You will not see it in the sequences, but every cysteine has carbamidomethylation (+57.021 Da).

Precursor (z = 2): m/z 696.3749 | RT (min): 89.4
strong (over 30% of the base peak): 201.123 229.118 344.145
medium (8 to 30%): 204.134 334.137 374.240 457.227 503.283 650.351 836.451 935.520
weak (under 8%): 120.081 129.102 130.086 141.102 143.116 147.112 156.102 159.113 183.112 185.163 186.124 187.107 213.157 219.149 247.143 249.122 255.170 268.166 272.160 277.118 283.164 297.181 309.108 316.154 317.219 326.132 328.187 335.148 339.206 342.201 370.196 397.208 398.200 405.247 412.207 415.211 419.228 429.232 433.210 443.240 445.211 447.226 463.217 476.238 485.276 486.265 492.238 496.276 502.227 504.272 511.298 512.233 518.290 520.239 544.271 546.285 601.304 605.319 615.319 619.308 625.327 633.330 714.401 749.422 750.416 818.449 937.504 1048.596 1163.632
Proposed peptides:
1. DIDLVSVFEGIGK (0.99)
Mods: none
Calculated monoisotopic mass: 1390.7344 Da
Matched intensity: 81%
From protein: Dihydroxy-acid dehydratase (ilvD, Q04I44)
Location: 160-172
Organism: Streptococcus pneumoniae
Order not shown by the fragments: D1-I2
Fragment assignments:
147.112  y1 +K
204.134  y2 +G
317.219  y3 +I
374.240  y4 +G
503.283  y5 +E
650.351  y6 +F
749.422  y7 +V
836.451  y8 +S
935.520  y9 +V
1048.596  y10 +L
1163.632  y11 +D
229.118  b2 +DI
344.145  b3 +D
457.227  b4 +L
129.102  y1-H2O
130.086  y1-NH3
186.124  y2-H2O
187.107  y2-NH3
485.276  y5-H2O
633.330  y6-NH3
326.132  b3-H2O
201.123  a2
316.154  a3
429.232  a4
219.149  int. VF-CO
247.143  int. VF
249.122  int. FE-CO
277.118  int. FE
328.187  int. DLV
334.137  int. FEG
342.201  int. IDL
433.210  int. VFEG
447.226  int. FEGI
463.217  int. SVFE
120.081  imm F

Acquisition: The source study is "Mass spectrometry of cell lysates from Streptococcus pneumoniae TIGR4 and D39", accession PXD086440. The study's record names Streptococcus pneumoniae TIGR4 and Streptococcus pneumoniae D39. Conditions of this sample: strain: D39; genotype: wild type; material: cell lysate; extract: size-exclusion fractions 4-5, >10 kDa, SDS-PAGE band. Protease for the digest: trypsin. Spectrometer: Q Exactive HF.